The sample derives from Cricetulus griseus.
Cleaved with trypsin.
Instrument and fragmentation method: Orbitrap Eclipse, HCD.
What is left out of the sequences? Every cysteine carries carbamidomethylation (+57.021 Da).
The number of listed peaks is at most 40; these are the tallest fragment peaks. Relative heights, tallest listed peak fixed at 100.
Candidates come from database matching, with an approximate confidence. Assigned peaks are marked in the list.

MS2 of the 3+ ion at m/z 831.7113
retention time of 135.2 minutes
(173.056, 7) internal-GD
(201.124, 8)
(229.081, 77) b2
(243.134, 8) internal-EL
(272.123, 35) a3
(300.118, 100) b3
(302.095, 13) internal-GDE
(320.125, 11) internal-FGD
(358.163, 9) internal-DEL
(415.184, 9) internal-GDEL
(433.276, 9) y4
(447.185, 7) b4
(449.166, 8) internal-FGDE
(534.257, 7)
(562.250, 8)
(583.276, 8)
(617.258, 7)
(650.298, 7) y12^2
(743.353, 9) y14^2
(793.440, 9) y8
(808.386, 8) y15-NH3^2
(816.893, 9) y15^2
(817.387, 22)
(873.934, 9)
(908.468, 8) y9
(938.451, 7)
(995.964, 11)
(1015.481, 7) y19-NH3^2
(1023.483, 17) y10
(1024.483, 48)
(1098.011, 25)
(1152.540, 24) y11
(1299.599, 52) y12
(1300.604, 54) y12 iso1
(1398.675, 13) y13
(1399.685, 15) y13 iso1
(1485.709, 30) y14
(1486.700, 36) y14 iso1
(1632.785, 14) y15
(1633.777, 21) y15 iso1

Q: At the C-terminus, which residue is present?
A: K, lysine.

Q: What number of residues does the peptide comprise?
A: 23 residues in total.

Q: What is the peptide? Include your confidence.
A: (ac)-ADAFGDELFSVFEDDSTTAGTKK
Certainty: high

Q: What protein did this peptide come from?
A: Exosome RNA helicase MTR4 (Mtrex, A0A061ICN7), residues 2 to 24; it is shared, with other genes numbering 1.

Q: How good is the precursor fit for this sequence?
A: theoretical_mz=831.7150; error=-4.4 ppm.

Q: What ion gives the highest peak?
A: m/z 300.118: b3, the first 3 residues (ADA), charge 1+.